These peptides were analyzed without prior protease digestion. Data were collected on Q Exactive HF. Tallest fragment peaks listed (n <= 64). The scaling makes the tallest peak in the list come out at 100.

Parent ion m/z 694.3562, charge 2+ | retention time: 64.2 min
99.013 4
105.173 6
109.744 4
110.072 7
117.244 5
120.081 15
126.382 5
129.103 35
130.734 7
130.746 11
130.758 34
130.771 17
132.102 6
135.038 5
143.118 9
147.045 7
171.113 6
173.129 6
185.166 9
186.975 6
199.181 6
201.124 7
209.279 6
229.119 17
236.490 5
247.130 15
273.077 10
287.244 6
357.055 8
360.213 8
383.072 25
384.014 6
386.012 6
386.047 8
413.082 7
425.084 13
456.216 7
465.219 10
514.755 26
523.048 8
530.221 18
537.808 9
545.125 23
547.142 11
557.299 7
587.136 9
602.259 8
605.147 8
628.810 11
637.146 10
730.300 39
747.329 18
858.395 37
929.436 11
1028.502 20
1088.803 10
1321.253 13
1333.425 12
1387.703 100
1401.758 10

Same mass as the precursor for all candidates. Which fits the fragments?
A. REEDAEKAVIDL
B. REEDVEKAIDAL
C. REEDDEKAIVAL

A

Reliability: very strong, 99%
Labelled peaks:
132.10	y_1
229.12	y_2-H2O
247.13	y_2
360.21	y_3
456.22	b_8-H2O^2+
465.22	b_8^2+
514.76	b_9^2+
530.22	b_4
628.81	b_11^2+
730.30	b_6
858.40	b_7
929.44	b_8
1028.50	b_9
1387.70	parent